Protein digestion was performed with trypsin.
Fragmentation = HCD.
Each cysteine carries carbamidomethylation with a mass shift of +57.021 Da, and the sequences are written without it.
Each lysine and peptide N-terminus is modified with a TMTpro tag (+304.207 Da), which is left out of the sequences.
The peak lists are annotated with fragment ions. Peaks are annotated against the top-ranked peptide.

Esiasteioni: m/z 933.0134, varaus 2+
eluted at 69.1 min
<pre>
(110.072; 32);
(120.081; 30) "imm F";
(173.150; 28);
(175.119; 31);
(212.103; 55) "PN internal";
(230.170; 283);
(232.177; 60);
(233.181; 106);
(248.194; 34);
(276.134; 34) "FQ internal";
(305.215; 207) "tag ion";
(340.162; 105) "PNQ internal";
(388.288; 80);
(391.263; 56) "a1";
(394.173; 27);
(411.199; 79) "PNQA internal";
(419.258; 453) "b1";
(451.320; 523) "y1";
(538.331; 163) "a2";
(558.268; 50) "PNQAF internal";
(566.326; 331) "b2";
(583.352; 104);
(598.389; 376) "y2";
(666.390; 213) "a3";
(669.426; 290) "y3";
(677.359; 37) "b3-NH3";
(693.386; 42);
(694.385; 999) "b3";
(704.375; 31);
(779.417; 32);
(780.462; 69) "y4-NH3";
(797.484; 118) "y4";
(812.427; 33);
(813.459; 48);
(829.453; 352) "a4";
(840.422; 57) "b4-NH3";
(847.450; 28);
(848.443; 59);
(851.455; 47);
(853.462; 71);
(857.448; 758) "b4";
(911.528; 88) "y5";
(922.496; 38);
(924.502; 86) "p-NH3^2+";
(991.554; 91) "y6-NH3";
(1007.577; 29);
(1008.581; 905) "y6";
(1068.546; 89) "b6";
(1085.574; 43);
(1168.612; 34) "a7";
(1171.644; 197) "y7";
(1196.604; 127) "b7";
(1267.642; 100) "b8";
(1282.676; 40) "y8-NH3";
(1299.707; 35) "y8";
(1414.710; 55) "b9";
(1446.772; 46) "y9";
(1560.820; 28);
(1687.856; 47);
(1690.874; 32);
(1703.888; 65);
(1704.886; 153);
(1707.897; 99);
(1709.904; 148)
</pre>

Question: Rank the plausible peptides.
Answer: NFQYPNQAFK
How sure: 99%